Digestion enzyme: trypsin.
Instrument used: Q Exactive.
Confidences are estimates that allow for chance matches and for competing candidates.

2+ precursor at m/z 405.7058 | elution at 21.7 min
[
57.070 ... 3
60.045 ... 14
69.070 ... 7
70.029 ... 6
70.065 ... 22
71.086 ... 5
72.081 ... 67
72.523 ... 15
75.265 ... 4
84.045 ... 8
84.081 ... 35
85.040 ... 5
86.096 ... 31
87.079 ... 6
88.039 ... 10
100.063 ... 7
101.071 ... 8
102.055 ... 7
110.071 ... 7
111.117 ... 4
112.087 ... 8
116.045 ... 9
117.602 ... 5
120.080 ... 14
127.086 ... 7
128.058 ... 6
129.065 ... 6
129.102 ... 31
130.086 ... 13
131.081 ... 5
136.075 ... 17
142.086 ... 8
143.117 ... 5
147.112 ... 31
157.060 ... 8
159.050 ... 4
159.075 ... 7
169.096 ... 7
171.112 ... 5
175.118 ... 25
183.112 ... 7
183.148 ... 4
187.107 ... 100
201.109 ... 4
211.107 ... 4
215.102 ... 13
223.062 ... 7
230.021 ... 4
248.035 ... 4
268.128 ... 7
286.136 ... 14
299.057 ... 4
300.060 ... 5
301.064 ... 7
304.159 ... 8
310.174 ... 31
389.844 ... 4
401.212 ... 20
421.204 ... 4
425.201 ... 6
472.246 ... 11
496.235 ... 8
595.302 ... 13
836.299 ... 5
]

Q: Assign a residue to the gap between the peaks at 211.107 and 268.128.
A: The spacing of 57.021 matches glycine (G), whose residue mass is 57.021.

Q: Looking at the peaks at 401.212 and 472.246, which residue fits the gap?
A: The step is 71.034; alanine (A) has residue mass 71.037 and matches it.

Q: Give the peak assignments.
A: 175.118 y1 +R, 304.159 y2 +E, 401.212 y3 +P, 472.246 y4 +A, 211.107 b2 +[-17.0265]-QV, 268.128 b3 +G, 84.045 a1, 183.112 a2, 70.065 immonium P, 72.081 immonium V, 101.071 immonium Q, 102.055 immonium E, 112.087 immonium R-NH3

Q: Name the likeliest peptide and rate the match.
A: [-17.0265]-QVGAAPER, fairly high; DVVADYK with an M+1 precursor, very low

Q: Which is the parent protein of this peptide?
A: phosphoglycolate phosphatase (NITMOv2_4604, A0A0K2GJ61), residues 155 to 162.

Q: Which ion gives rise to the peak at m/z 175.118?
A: The identity of the m/z 175.118 peak is y1: the last residue (R), charge 1+.

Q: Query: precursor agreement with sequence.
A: Error -7.5 ppm vs. calculated m/z 405.7089.